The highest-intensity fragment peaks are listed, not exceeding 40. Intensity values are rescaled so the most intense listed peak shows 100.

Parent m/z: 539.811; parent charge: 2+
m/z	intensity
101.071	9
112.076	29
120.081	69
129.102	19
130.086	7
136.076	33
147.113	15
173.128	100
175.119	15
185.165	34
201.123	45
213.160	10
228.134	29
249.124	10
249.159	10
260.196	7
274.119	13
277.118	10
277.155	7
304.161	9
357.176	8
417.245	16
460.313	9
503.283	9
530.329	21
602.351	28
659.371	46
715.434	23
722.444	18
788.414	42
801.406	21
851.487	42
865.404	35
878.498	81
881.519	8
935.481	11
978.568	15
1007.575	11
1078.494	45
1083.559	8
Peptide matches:
1. TVYLVDQLK [almost certain]
Chemical formula: C50H83N11O15 | Theoretical neutral mass: 1077.6070 Da
Fragment assignments:
a2	173.128
y7	878.498
b2	201.123
immonium Y	136.076
y5	602.351
y6	715.434
b7-18	801.406
y1-18	129.102
y1	147.113
y4	503.283
immonium Q	101.071
internal-DQL	357.176
y2	260.196
y1-17	130.086

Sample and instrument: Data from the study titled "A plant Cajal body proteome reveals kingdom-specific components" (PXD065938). The sample is from Nicotiana benthamiana. Sample conditions: material: leaf nuclear fractions and isolated Cajal bodies; extract: fluorescence-activated sorted nuclei and particles, crosslink reversed; method: label-free, Orbitrap Exploris 480, top20 HCD; pooled peak list. Digestion enzyme: trypsin. Peaks come from MaxQuant's processed lists, in which most multiply charged fragments are given as 1+.